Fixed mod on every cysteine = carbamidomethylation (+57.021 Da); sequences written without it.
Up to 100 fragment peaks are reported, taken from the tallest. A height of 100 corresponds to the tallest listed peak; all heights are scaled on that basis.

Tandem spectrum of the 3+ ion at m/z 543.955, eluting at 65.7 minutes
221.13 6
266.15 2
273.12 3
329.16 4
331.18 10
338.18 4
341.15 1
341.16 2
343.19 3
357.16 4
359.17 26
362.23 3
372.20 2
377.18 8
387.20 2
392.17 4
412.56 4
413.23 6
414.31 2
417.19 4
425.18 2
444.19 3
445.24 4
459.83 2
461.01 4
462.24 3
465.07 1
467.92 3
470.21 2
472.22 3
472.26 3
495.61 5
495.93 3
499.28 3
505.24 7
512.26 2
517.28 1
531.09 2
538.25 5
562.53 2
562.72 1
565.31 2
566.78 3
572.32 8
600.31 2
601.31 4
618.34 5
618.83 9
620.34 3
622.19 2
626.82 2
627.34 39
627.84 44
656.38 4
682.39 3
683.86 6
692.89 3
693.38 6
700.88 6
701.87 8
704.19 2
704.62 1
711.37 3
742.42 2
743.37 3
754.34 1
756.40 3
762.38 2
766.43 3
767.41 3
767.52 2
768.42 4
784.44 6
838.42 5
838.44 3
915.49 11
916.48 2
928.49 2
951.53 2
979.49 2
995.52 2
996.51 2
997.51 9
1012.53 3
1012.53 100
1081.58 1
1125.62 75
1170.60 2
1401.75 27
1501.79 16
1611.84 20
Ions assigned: y3+ +PDR = 387.20, y5+ +IR = 656.38, y6+ +Q = 784.44, y7+ +M = 915.49, y8+ +P = 1012.53, y9+ +I = 1125.62, y10++ +Q = 627.34, y11++ +F = 700.88, y12+ +T = 1501.79, b4+ = 377.18, b5+ +Q = 505.24, y2-NH3+ = 273.12, y6-H2O+ = 766.43, y6-NH3+ = 767.41, y8-NH3+ = 995.52, y10-H2O++ = 618.34, y10-NH3++ = 618.83, b4-H2O+ = 359.17, b6-H2O+ = 600.31, y10++ 13C = 627.84
Assignment: GATFQIPMQIRPDR
Est. probability: 0.99
Explained intensity: 58% | Bond coverage: 9 of 13 | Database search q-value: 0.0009 | Protein match: Small ribosomal subunit protein uS7 (rpsG, A5FMY4) | Taxon: Flavobacterium johnsoniae | Measured neutral mass: 1628.843 Da | Cleavage: one end was not made by the enzyme | Stretches of unproven order: G1-A2, I10-R11, P12-R14

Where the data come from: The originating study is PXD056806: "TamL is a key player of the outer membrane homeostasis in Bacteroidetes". The biological material was derived from Flavobacterium johnsoniae. The sample: medium: CYE medium. Digestion protease: trypsin. The instrument used was timsTOF Pro.